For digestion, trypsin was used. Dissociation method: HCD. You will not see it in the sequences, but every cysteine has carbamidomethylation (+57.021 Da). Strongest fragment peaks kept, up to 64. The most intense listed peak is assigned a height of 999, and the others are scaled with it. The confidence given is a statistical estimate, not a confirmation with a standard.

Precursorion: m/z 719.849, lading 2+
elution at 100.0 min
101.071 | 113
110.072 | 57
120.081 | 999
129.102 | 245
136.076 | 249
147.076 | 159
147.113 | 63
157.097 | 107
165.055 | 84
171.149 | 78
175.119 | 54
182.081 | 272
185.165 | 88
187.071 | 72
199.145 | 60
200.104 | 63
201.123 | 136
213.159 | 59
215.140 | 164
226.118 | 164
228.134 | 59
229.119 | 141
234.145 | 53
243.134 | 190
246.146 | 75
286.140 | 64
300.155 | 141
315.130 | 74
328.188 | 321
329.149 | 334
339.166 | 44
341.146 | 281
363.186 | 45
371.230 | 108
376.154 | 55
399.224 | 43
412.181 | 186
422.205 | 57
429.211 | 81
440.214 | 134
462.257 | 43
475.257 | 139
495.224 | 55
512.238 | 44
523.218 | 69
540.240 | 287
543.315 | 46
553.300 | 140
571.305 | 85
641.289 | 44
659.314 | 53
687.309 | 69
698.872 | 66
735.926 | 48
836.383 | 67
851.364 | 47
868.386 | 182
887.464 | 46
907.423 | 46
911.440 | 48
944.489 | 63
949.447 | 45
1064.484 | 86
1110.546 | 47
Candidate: IEGVATPQDAQFY
Chance of being right: 99%
Mods: none
Formula: C65H95N15O22
Intensity explained: 55%
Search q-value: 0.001
Neutral mass: 1437.683 Da
What each peak is:
101.071 | 113 <imm. Q>
110.072 | 57 <unknown>
120.081 | 999 <imm. F>
129.102 | 245 <unknown>
136.076 | 249 <imm. Y>
147.076 | 159 <unknown>
147.113 | 63 <unknown>
157.097 | 107 <unknown>
165.055 | 84 <unknown>
171.149 | 78 <unknown>
175.119 | 54 <unknown>
182.081 | 272 <y1>
185.165 | 88 <unknown>
187.071 | 72 <unknown>
199.145 | 60 <unknown>
200.104 | 63 <unknown>
201.123 | 136 <unknown>
213.159 | 59 <unknown>
215.140 | 164 <a2>
226.118 | 164 <unknown>
228.134 | 59 <internal GVA>
229.119 | 141 <unknown>
234.145 | 53 <unknown>
243.134 | 190 <b2>
246.146 | 75 <unknown>
286.140 | 64 <internal EGV>
300.155 | 141 <b3>
315.130 | 74 <internal QDA>
328.188 | 321 <unknown>
329.149 | 334 <y2>
339.166 | 44 <unknown>
341.146 | 281 <internal PQD>
363.186 | 45 <unknown>
371.230 | 108 <a4>
376.154 | 55 <unknown>
399.224 | 43 <b4>
412.181 | 186 <internal PQDA>
422.205 | 57 <unknown>
429.211 | 81 <unknown>
440.214 | 134 <unknown>
462.257 | 43 <unknown>
475.257 | 139 <unknown>
495.224 | 55 <unknown>
512.238 | 44 <unknown>
523.218 | 69 <unknown>
540.240 | 287 <internal PQDAQ>
543.315 | 46 <a6>
553.300 | 140 <b6-H2O>
571.305 | 85 <b6>
641.289 | 44 <unknown>
659.314 | 53 <unknown>
687.309 | 69 <internal PQDAQF>
698.872 | 66 <unknown>
735.926 | 48 <unknown>
836.383 | 67 <unknown>
851.364 | 47 <y7-NH3>
868.386 | 182 <y7>
887.464 | 46 <unknown>
907.423 | 46 <unknown>
911.440 | 48 <b9>
944.489 | 63 <unknown>
949.447 | 45 <unknown>
1064.484 | 86 <unknown>
1110.546 | 47 <b11>